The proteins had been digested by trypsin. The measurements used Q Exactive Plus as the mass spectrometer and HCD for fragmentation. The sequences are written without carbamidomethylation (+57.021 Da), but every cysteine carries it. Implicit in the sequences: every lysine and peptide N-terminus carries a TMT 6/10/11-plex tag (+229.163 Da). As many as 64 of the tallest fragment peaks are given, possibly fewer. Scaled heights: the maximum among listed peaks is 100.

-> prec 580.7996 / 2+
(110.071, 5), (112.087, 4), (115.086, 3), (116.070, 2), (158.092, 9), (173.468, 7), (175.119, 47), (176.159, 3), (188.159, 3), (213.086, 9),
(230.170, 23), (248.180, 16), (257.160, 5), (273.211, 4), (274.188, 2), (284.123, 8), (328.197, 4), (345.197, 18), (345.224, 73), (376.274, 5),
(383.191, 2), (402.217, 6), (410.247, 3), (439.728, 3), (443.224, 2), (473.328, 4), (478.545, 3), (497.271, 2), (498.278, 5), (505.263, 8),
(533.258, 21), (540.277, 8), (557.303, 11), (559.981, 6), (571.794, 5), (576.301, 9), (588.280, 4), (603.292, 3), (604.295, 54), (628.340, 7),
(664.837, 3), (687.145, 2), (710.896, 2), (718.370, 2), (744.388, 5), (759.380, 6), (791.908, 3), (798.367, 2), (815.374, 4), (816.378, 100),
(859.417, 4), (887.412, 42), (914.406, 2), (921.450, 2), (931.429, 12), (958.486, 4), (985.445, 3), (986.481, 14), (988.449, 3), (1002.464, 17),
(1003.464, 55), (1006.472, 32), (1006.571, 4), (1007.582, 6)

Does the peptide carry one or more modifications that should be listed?
Modifications to report: none.

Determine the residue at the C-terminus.
R, arginine.

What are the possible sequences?
DGMAPDAVR [firm, 99%]

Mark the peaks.
ion	m/z
y1 +R	175.119
y2 +V	274.188
y3 +A	345.224
y5 +PD	557.303
y6 +A	628.340
y7 +M	759.380
b1 +D	345.197
b2 +G	402.217
b3 +M	533.258
b4 +A	604.295
b6 +PD	816.378
b7 +A	887.412
b8 +V	986.481
y1-NH3	158.092
y2-NH3	257.160
y3-NH3	328.197
y4-NH3	443.224
y5-NH3	540.277
b6-H2O	798.367
a3	505.263
a4	576.301
a7	859.417
a8	958.486
p-H2O(2+)	571.794
int PD	213.086
int APD	284.123
int PDAV	383.191
imm. R-NH3	112.087
intact tag	230.170

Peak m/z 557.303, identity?
The annotation at m/z 557.303 is y5, which stands for the last 5 residues (PDAVR), charge 1+.

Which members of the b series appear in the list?
b1, b2, b3, b4, b6, b7 and b8.